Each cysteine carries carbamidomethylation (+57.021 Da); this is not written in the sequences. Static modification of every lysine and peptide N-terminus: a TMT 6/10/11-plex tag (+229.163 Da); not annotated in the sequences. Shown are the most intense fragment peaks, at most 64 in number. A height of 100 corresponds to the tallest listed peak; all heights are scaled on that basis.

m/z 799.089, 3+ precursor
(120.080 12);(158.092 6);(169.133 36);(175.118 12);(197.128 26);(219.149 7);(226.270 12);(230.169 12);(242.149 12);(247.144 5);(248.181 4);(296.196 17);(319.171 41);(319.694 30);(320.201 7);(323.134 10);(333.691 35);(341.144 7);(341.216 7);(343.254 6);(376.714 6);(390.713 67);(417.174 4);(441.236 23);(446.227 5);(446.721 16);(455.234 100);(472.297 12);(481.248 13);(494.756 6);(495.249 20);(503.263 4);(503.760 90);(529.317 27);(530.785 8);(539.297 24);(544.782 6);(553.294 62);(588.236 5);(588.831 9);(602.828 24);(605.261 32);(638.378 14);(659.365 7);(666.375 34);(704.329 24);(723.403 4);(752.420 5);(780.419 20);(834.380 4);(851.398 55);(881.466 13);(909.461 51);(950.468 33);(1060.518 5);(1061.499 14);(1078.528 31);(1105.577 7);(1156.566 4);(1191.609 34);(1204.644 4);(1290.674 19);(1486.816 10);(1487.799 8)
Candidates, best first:
* LEGHNEPVVLQVFVGNDSGR: near certain, 99%
Matched intensity: 87%; Bonds covered: 16 of 19; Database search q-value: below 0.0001; Protein's organism: Homo sapiens; Measured neutral mass: 2394.245 Da; Order taken from the database: G15-D17, S18-G19
Peak identities: y1 175.118 | y3 319.171 | y6 605.261 | y7 704.329 | y8 851.398 | y9 950.468 | y10 1078.528 | y11 1191.609 | y12 1290.674 | b1 343.254 | b2 472.297 | b3 529.317 | b4 666.375 | b4++ 333.691 | b5 780.419 | b5++ 390.713 | b6 909.461 | b6++ 455.234 | b7++ 503.760 | b8 1105.577 | b8++ 553.294 | b9 1204.644 | b9++ 602.828 | b10++ 659.365 | b11++ 723.403 | y1-NH3 158.092 | y4-NH3 417.174 | y6-NH3 588.236 | y8-NH3 834.380 | y10-H2O 1060.518 | y10-NH3 1061.499 | b6-H2O++ 446.227 | b6-NH3++ 446.721 | b7-H2O++ 494.756 | b7-NH3++ 495.249 | b8-NH3++ 544.782 | a4 638.378 | a5 752.420 | a6 881.466 | int(PV-CO) 169.133 | int(PV) 197.128 | int(VF-CO) 219.149 | int(LQ) 242.149 | int(VF) 247.144 | int(PVV) 296.196 | int(NEP-H2O) 323.134 | int(NEP) 341.144 | int(VLQ) 341.216 | immonium F 120.080 | intact tag 230.169

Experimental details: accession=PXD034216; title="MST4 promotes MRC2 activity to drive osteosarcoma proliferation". The sample was taken from Homo sapiens. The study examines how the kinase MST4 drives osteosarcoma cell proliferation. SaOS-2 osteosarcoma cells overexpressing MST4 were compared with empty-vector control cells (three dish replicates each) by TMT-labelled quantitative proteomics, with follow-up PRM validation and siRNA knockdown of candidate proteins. Sample details: strain: SaOS-2; material: osteosarcoma cells; tmt mix: MST4 overexpression and empty vector control, three replicates each. Protein cleavage by trypsin. Instrument: Orbitrap Fusion; fragmentation: HCD.